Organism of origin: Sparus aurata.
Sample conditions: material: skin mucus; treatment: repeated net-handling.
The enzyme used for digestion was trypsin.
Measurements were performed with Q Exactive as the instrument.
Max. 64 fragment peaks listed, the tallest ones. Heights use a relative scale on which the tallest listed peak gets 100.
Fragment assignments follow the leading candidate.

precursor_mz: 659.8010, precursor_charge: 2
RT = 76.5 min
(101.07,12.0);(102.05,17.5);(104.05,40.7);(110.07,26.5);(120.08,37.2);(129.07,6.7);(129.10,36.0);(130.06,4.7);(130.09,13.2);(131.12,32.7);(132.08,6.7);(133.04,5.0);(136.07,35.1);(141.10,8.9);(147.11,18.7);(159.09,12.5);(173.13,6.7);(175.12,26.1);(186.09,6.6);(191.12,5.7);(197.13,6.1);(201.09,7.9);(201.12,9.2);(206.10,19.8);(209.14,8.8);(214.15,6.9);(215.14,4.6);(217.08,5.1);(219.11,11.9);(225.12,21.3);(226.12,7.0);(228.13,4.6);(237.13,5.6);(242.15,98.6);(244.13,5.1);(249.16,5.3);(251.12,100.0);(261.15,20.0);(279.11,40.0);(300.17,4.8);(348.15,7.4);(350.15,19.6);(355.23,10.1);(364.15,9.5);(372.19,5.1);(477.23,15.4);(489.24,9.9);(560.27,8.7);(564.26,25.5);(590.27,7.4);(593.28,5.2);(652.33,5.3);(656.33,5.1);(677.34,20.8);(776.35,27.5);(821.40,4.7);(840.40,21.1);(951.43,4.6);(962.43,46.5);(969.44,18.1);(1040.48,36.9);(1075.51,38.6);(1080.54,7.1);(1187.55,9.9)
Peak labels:
251.12  a2
104.05  M immonium
279.11  b2
120.08  F immonium
1040.48  y9
129.10  y1-H2O
136.07  Y immonium
564.26  y5
840.40  y7
677.34  y6
261.15  y2
350.15  b3
147.11  y1
969.44  y8
102.05  E immonium
477.23  y4
130.09  y1-NH3
219.11  internal FA
1187.55  y10
364.15  internal AEY
201.12  internal LS
201.09  internal AE
348.15  internal FAE
173.13  internal LS-CO
191.12  internal FA-CO
217.08  internal SE
244.13  y2-NH3
372.19  y3-H2O
951.43  y8-H2O
Match: MFAEYLSSENK
Estimated confidence: 99%
Mods: none; Formula: C58H87N13O20S; Monoisotopic mass: 1317.5911 Da; Precursor error: -2.8 ppm; Backbone bonds with an ion: 9 of 10; Protein match: Coatomer subunit epsilon (COPE, A0A671YVX1); Location: 91-101